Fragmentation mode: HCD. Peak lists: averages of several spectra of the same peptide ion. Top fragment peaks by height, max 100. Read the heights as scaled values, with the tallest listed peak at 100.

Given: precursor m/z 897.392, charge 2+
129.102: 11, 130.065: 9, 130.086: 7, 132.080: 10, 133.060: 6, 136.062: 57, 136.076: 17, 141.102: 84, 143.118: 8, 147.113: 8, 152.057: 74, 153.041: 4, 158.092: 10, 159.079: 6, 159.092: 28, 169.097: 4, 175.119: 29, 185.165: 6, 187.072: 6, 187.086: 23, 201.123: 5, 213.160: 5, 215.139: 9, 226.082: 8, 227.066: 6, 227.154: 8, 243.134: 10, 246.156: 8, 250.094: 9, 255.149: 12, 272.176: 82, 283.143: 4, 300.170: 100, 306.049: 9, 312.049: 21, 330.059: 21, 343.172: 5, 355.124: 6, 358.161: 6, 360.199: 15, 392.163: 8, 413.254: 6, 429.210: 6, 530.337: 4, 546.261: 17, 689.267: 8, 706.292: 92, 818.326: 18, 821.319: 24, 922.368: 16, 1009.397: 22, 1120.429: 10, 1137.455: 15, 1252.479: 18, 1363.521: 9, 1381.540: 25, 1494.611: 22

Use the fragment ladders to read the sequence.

The precursor has m/z 897.392 and charge 2+, which gives a neutral mass of 1792.769 Da.

y series, C-terminal end first, starting from the mass of water plus a proton (19.018):
y1 175.119: +156.101 = R
y2 246.156: +71.037 = A
y3 360.199: +114.043 = N
y? 546.261: +186.062 = a gap that fits W, or A + D, or E + G (order open)
y? 706.292: +160.031 = a gap that fits C + G (order open)
y? 821.319: +115.027 = possibly D
y? 922.368: +101.049 = T
y? 1009.397: +87.029 = S
y? 1137.455: +128.058 = Q
y? 1252.479: +115.024 = D
y? 1494.611: +242.132 = a gap that fits E + L/I, or K + N (order open)
Subtracting the last y ion from MH+: 299.17 = a gap that fits L/I + W (order open)

Starting from a proton (1.007), the b series reads from the N-terminus:
b2 300.170: +299.163 = a gap that fits L/I + W (order open)
b3 413.254: +113.084 = L/I

b 413.254 plus y 1252.479 differs from the neutral mass plus two protons by 129.05 = E

From these steps alone: {299.163}LEDQST{115.027}{160.031}{186.062}NAR. L stands for leucine or isoleucine, which have the same mass.

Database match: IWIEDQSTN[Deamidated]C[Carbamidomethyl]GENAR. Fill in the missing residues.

The gap of 299.163 is IW, calculated 299.163.
The gap of 115.027 is N[Deamidated], calculated 115.027.
The gap of 160.031 is C[Carbamidomethyl], calculated 160.031.
The gap of 186.062 is GE, calculated 186.064.
Total: 1792.769 Da calculated, 1792.769 Da from the precursor.

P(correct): 0.99
Peak identities:
158.09: y1-NH3
159.08: internal GE-CO
159.09: imm(W)
175.12: y1
187.07: internal GE
215.14: internal IE-CO
243.13: internal IE
246.16: y2
272.18: a2
300.17: b2
343.17: y3-NH3
358.16: internal IED
360.20: y3
413.25: b3
429.21: internal WIE
546.26: y5
689.27: y6-NH3
706.29: y6
821.32: y7
922.37: y8
1009.40: y9
1120.43: y10-NH3
1137.46: y10
1252.48: y11
1363.52: y12-H2O
1494.61: y13